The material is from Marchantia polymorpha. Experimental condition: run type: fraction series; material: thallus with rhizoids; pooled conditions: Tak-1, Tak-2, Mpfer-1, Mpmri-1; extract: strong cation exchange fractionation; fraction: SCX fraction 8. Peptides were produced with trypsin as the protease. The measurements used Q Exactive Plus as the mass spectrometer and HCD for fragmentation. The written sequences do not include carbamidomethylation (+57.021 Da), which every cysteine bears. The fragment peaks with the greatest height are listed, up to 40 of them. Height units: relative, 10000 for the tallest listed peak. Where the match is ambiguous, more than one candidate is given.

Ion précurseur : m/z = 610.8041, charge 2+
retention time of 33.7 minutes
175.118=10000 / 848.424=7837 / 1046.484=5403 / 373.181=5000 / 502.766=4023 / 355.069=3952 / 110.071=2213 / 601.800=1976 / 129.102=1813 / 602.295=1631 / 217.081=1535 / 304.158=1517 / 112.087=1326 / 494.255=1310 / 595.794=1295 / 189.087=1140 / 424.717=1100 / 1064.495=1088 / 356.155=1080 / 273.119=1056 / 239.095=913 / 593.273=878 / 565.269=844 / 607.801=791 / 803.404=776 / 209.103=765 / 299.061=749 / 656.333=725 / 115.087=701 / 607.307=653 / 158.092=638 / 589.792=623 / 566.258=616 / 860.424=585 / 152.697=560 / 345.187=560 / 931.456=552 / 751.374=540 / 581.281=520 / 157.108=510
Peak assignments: y1 +R (175.118); y5 (565.269); y7 +SV (751.374); y8 +P (848.424); y8++ (424.717); y9++ +R (502.766); b2 +SE (217.081); b3 +R (373.181); b6 +PSV (656.333); b7 +F (803.404); b8 +G (860.424); b9 +A (931.456); b10 +D (1046.484); y1-H2O (157.108); y1-NH3 (158.092); y2-NH3 (273.119); y9-NH3++ (494.255); b3-NH3 (356.155); a2 (189.087); a3 (345.187); prec-H2O++ (601.800); prec-NH3++ (602.295); R-NH3 immonium (112.087)
Peptide call: SERPSVFGADR - 99%
PTMs: none | Molecular formula: C51H81N17O18 | Calculated mass: 1219.5945 Da | Explained intensity: 72% | Bond coverage: 8 of 10 | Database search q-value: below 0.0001